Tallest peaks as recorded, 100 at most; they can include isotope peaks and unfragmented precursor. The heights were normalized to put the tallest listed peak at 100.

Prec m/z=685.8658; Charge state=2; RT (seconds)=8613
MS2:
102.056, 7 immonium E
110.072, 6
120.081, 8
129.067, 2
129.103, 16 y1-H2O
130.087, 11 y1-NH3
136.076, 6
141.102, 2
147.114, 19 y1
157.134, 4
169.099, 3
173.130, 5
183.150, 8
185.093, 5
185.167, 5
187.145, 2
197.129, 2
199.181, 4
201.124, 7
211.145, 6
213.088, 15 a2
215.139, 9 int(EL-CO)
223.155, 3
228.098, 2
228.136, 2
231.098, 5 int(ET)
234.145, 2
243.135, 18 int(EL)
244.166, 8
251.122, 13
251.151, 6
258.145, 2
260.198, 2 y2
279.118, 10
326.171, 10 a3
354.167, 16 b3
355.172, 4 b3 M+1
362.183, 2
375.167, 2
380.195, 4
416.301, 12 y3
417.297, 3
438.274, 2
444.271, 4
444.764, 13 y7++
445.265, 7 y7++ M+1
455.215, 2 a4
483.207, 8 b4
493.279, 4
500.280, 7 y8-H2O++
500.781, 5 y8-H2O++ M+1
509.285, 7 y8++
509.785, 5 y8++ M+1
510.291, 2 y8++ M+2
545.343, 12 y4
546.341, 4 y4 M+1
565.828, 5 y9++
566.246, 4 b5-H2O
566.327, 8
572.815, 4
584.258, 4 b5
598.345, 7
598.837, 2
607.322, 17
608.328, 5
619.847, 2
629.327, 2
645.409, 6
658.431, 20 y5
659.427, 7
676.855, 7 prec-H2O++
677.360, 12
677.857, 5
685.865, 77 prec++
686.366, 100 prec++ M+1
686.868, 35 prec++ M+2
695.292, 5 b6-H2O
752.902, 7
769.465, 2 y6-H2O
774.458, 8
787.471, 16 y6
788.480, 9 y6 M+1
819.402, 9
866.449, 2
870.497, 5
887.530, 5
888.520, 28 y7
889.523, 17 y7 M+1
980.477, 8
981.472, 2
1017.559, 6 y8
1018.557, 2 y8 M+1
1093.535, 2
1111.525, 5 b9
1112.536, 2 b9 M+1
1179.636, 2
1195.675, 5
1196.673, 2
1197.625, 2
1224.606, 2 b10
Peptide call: [Gln->pyro-Glu]-QELETELERLK
Reliability: 99%
Modified residues: cyclisation to pyroglutamate on the N-terminus
Calculated monoisotopic mass: 1369.7089 Da
Bond coverage: 9 of 10
Protein match: Golgin subfamily A member 5 (GOLGA5, Q8TBA6)
Taxon: Homo sapiens
Stretches of unproven order: Q1-E2

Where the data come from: Derived from Homo sapiens. Recorded for this sample: method: Q Exactive, LC-MS/MS. Protease used: trypsin. The method of fragmentation was HCD.